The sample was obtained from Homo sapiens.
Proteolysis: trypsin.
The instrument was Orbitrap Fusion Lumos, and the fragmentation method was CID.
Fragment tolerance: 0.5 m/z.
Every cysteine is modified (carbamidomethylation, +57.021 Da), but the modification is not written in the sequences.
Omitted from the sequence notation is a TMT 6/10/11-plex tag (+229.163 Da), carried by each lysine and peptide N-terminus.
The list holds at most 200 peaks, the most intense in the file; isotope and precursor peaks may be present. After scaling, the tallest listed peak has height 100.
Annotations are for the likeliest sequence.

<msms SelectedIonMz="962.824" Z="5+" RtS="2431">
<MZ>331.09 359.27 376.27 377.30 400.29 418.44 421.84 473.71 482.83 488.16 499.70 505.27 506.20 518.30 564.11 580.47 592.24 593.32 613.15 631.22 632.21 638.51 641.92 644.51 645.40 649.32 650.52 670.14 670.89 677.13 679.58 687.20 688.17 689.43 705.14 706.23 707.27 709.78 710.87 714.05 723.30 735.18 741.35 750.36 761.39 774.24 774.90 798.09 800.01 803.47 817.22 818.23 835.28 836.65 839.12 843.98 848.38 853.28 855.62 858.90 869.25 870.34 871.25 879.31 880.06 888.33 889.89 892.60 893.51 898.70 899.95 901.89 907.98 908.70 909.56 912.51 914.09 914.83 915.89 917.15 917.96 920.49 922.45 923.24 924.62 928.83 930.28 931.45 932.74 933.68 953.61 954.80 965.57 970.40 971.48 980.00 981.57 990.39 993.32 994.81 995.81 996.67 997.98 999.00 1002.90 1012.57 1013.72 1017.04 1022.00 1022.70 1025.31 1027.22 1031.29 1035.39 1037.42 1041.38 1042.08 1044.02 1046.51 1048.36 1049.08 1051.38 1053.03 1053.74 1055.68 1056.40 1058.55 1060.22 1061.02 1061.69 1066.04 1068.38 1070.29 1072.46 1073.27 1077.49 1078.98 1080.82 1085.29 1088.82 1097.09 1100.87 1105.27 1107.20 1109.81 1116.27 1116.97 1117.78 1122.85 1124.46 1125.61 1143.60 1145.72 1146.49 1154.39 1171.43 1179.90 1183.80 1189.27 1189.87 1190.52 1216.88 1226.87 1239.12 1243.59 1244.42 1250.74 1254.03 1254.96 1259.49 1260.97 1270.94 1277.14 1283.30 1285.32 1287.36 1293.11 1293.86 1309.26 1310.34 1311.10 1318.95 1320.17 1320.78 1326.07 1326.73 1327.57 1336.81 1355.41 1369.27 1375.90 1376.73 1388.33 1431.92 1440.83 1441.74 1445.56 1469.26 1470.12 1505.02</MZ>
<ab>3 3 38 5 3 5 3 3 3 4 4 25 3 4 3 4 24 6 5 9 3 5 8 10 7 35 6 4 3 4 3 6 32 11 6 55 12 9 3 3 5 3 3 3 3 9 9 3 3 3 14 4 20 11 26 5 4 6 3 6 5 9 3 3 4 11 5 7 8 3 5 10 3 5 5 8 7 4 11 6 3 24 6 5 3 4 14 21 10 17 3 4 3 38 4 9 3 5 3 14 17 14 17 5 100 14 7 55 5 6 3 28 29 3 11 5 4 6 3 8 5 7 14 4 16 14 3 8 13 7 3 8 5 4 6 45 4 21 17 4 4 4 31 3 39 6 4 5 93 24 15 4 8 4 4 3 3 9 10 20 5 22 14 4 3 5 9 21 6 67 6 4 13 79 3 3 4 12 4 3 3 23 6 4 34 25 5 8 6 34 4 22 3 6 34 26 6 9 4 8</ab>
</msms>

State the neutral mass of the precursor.
4809.084 Da, i.e. (m/z − 1.00728) × 5.

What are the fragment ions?
376.27 y1+ | 505.27 y2+ | 592.24 y3+ | 649.32 y4+ | 706.23 y5+ | 835.28 y6+ | 1035.39 y8+ | 1445.56 y11+ | 901.89 y12++ | 709.78 b8++ | 774.24 b9++ | 839.12 b10++ | 931.45 b12++ | 1254.03 b17++ | 1440.83 b20++ | 1469.26 b21++ | 1122.85 b23+++ | 1259.49 b26+++ | 1326.07 b28+++ | 1369.27 b29+++ | 377.30 y1+ M+1 | 506.20 y2+ M+1 | 593.32 y3+ M+1 | 707.27 y5+ M+1

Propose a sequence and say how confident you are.
EEEGEKEEEEGQEEEEEEDEGAKS(ph)DQAEEGGSEK [almost certain, 99%]

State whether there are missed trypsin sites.
Yes, 2; the enzyme did not cut after K6 and K23.